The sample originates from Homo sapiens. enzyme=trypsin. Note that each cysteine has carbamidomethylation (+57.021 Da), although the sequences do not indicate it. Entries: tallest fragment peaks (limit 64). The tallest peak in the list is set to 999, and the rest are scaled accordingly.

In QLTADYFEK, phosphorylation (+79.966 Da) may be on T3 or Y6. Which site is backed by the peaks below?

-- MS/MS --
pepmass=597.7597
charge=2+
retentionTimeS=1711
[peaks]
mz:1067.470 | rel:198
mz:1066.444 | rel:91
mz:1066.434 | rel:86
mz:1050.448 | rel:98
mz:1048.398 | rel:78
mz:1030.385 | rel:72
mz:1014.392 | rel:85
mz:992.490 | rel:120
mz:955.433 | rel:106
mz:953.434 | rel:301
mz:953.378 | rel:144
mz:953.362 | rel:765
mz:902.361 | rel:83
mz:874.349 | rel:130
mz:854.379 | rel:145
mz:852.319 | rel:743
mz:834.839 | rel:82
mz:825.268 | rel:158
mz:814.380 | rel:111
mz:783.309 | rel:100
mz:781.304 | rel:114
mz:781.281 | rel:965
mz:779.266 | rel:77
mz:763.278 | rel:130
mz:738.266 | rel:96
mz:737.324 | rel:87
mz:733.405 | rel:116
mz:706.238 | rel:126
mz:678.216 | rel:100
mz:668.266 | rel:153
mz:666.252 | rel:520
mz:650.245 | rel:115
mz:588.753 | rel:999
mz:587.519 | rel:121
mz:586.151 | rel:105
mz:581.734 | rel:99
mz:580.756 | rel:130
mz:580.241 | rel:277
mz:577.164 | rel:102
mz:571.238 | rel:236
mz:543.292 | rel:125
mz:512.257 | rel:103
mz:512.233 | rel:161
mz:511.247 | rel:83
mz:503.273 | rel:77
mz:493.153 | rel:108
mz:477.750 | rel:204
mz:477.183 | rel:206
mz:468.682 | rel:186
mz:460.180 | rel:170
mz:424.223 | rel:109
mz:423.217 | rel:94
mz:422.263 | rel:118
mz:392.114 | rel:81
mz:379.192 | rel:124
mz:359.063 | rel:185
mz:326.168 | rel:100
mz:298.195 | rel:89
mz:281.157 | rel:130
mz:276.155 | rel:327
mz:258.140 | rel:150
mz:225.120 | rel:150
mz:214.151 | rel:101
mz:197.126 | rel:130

The evidence from y4 at 666.252, y5 at 781.281 and y6 at 852.319 fits Y6 and not T3. Position of the modification: Y6. Written out: QLTADY(+79.97)FEK.

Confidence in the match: firm, 99%
Ion assignments:
* 276.16 = y2
* 423.22 = y3
* 666.25 = y4
* 781.28 = y5
* 852.32 = y6
* 953.36 = y7
* 477.18 = y7++
* 1066.44 = y8
* 1048.40 = b8
* 258.14 = y2-H2O
* 763.28 = y5-H2O
* 225.12 = b2-NH3
* 326.17 = b3-NH3
* 511.25 = b5-H2O
* 512.23 = b5-NH3
* 1030.39 = b8-H2O
* 214.15 = a2
* 588.75 = p-H2O++
* 359.06 = internal DY(+79.97)
* 577.16 = internal ADY(+79.97)F